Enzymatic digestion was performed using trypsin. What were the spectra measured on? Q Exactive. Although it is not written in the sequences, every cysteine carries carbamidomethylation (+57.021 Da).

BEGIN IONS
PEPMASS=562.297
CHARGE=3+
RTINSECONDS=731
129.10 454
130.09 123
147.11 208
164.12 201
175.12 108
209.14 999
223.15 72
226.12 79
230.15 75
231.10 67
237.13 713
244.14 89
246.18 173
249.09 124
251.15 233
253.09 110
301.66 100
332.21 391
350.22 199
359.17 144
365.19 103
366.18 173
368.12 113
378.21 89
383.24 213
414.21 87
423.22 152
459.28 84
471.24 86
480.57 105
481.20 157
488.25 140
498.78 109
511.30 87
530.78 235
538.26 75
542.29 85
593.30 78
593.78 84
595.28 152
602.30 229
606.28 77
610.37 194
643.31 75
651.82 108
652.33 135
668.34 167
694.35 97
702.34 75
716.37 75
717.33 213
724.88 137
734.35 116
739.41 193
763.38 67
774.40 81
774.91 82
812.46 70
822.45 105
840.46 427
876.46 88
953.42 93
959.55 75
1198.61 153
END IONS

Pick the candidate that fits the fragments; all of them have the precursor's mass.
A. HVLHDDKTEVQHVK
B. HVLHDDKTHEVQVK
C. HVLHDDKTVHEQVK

Answer: A
Number of matched b and y ions: 21 for A, 17 for B and 17 for C.

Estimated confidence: confident, 99%
Fragment assignments: y1-H2O (129.10), y1-NH3 (130.09), y1 (147.11), a2 (209.14), LH-CO internal (223.15), TE internal (231.10), b2 (237.13), b4++ (244.14), y2 (246.18), LH internal (251.15), HD internal (253.09), b5++ (301.66), b3-H2O (332.21), b3 (350.22), b6++ (359.17), VQH internal (365.19), LHD internal (366.18), HDD internal (368.12), y3 (383.24), b7-H2O++ (414.21), b7++ (423.22), LHDD internal (481.20), y4 (511.30), b9++ (538.26), y9++ (542.29), b5 (602.30), y5 (610.37), b11-NH3++ (643.31), b11++ (651.82), b11++ isotope (652.33), y11++ (668.34), y12-NH3++ (716.37), b6 (717.33), y12++ (724.88), y6 (739.41), y7-H2O (822.45), y7 (840.46), y10 (1198.61)